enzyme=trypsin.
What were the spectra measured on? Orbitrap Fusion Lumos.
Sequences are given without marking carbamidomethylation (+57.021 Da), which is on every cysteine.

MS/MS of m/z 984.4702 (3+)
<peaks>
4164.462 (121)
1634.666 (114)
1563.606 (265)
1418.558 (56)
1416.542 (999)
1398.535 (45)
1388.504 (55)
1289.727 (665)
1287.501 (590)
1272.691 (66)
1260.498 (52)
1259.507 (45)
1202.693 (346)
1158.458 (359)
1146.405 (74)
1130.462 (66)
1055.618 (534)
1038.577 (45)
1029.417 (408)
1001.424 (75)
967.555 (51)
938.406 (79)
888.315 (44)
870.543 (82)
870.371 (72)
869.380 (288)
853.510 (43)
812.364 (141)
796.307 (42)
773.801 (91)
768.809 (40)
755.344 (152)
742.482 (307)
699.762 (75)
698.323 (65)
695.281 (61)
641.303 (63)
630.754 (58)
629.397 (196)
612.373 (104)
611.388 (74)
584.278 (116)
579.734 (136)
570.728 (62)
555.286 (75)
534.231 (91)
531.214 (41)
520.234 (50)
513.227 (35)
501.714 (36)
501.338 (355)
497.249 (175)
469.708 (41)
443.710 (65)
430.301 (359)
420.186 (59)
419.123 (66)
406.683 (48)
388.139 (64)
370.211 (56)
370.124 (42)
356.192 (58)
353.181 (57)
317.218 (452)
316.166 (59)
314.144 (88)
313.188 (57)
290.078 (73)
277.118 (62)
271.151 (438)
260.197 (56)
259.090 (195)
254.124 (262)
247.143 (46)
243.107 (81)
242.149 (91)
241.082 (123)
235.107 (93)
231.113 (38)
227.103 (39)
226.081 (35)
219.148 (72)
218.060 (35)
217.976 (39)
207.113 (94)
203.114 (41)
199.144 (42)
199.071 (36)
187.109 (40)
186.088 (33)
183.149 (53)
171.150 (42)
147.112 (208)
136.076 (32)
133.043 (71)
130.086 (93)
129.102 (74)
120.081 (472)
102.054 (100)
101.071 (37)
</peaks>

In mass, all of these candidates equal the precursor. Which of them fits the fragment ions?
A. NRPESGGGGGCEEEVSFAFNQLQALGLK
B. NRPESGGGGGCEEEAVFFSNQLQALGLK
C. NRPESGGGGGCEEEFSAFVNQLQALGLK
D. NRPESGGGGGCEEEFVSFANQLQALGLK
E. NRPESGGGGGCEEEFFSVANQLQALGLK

NRPESGGGGGCEEEFVSFANQLQALGLK (D).

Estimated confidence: 99%
Ions assigned: 147.112 y1, 260.197 y2, 317.218 y3, 430.301 y4, 501.338 y5, 629.397 y6, 742.482 y7, 870.543 y8, 1055.618 y10, 1202.693 y11, 1289.727 y12, 271.151 b2, 497.249 b4, 584.278 b5, 641.303 b6, 698.323 b7, 755.344 b8, 812.364 b9, 406.683 b9 2+, 869.380 b10, 1029.417 b11, 1158.458 b12, 579.734 b12 2+, 1287.501 b13, 1416.542 b14, 1563.606 b15, 129.102 y1-H2O, 130.086 y1-NH3, 612.373 y6-NH3, 853.510 y8-NH3, 967.555 y9-NH3, 1272.691 y12-NH3, 254.124 b2-NH3, 570.728 b12-H2O 2+, 1398.535 b14-H2O, 699.762 b14-H2O 2+, 773.801 b15-NH3 2+, 1001.424 a11, 1130.462 a12, 1259.507 a13, 186.088 int. AN, 187.109 int. VS, 207.113 int. SF-CO, 218.060 int. GC, 219.148 int. FV-CO, 227.103 int. PE, 235.107 int. SF, 241.082 int. EE-H2O, 242.149 int. QL, 243.107 int. NQ, 247.143 int. FV, 259.090 int. EE, 277.118 int. EF, 290.078 int. CE, 313.188 int. LQA, 314.144 int. ANQ, 356.192 int. NQL, 370.211 int. QLQ, 419.123 int. CEE, 420.186 int. SFAN, 101.071 imm(Q), 102.054 imm(E), 120.081 imm(F), 133.043 imm(C(cam))